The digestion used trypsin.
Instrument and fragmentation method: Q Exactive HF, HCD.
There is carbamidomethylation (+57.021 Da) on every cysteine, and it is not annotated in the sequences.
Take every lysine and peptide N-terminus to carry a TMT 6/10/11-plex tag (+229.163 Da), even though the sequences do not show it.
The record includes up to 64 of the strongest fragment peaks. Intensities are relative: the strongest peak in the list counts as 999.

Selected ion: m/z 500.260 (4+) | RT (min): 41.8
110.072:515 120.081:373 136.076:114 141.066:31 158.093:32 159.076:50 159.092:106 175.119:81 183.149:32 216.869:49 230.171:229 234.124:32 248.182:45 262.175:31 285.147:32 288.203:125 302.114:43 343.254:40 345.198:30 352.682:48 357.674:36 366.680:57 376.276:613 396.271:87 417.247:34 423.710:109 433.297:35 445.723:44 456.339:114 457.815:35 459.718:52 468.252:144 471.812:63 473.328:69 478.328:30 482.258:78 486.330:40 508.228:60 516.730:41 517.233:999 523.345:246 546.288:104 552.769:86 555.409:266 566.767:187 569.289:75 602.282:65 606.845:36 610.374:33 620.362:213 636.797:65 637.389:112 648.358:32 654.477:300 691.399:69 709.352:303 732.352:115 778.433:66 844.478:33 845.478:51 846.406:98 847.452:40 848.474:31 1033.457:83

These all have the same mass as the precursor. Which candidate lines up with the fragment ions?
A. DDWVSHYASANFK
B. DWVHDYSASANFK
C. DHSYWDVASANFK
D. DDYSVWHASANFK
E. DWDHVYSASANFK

Final answer: C, DHSYWDVASANFK.

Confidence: very strong, 99%
Marked peaks: {"110.072": "imm H", "120.081": "imm F", "136.076": "imm Y", "141.066": "internal AS-H2O", "159.076": "internal AS", "159.092": "imm W", "230.171": "intact tag", "262.175": "y2^2", "285.147": "b3^2", "302.114": "internal WD", "345.198": "b1", "357.674": "b4-H2O^2", "366.680": "b4^2", "376.276": "y1", "459.718": "b5^2", "482.258": "b2", "508.228": "b6-H2O^2", "517.233": "b6^2", "523.345": "y2", "566.767": "b7^2", "569.289": "b3", "602.282": "b8^2", "620.362": "y3-NH3", "636.797": "b9-H2O^2", "637.389": "y3", "691.399": "y4-NH3", "732.352": "b4", "778.433": "y5-NH3", "1033.457": "b6"}
Another precursor seems to contribute: LLVVHYEELR (3+), giving y1 175.119, y2 288.203, y3 417.247, b2 456.339, y4 546.288, b3 555.409, b4 654.477, y5 709.352, y6 846.406